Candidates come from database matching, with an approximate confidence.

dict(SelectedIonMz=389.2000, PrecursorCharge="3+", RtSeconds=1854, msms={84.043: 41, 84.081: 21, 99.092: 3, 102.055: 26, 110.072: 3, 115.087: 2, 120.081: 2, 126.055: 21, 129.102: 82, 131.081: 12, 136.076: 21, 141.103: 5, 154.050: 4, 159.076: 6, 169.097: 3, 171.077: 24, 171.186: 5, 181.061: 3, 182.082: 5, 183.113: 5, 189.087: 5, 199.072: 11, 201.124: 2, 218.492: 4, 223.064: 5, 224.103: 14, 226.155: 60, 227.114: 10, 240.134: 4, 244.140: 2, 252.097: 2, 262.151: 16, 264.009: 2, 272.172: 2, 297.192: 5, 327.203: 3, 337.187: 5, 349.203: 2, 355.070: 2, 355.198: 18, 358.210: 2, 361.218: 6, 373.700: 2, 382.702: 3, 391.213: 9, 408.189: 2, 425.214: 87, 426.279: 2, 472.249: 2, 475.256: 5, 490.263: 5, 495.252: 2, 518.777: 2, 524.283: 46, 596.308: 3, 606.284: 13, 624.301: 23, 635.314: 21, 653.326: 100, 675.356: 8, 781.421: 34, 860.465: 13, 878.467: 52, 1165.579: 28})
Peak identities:
- 182.082: y1+
- 425.214: y3+
- 524.283: y4+
- 653.326: y5+
- 781.421: y6+
- 391.213: y6++
- 878.467: y7+
- 475.256: y8++
- 518.777: y9++
- 408.189: y3-NH3+
- 635.314: y5-H2O+
- 382.702: y6-NH3++
- 860.465: y7-H2O+
- 199.072: b2-H2O+
- 495.252: b5-H2O+
- 624.301: b6-H2O+
- 102.055: a1+
- 189.087: a2+
- 1165.579: prec+
- 131.081: internal SA-CO
- 141.103: internal AP-CO
- 159.076: internal SA
- 169.097: internal AP
- 226.155: internal PK
- 244.140: internal SR
- 297.192: internal APK
- 337.187: internal PKE-H2O
- 355.198: internal PKE
- 472.249: internal EVSR
- 84.081: imm. K-NH3
- 136.076: imm. Y
Assignment: ESAPKEVSRY
Est. probability: 99%
PTMs: none
Chemical formula: C50H80N14O18
Theoretical neutral mass: 1164.5775 Da
Mass error: +0.6 ppm
Share of listed intensity explained: 68%

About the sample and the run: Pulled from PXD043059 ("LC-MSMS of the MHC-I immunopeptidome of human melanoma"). The sample originates from Homo sapiens. Enzyme: none (no digestion step). Spectra from orbitrap.